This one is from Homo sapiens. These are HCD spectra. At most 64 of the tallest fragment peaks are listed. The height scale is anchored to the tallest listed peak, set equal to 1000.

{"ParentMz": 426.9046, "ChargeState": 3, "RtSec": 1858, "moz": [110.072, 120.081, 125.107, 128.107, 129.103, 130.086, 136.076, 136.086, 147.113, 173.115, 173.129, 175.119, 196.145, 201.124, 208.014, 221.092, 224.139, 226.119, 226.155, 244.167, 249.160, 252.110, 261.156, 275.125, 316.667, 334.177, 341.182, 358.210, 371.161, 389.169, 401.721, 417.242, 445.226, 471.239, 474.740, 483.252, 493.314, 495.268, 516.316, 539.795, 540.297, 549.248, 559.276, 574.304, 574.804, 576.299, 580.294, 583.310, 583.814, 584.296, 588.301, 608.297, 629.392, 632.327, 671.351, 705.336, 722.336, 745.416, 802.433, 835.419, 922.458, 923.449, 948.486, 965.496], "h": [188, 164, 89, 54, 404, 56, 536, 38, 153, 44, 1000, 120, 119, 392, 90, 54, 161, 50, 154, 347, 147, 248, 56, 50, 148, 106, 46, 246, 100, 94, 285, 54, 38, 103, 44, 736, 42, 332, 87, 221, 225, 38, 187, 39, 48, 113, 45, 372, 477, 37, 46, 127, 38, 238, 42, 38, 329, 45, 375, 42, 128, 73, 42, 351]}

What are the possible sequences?
LSIYGLHHNPK [high]

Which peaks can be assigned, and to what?
173.129: a2; 483.252: y8++; 136.076: imm Y; 583.814: y10++ isotope; 129.103: y1-H2O; 201.124: b2; 802.433: y7; 583.310: y10++; 965.496: y8; 244.167: y2; 495.268: y4; 401.721: y7++; 252.110: HN internal; 358.210: y3; 632.327: y5; 540.297: y9++ isotope; 539.795: y9++; 110.072: imm H; 226.155: y2-H2O; 147.113: y1; 316.667: y5++; 334.177: IYG internal; 471.239: YGLH internal; 389.169: HHN internal; 130.086: y1-NH3; 221.092: YG internal; 275.125: HH internal; 574.804: y10-H2O++ isotope; 341.182: y3-NH3; 745.416: y6; 474.740: y8-NH3++; 574.304: y10-H2O++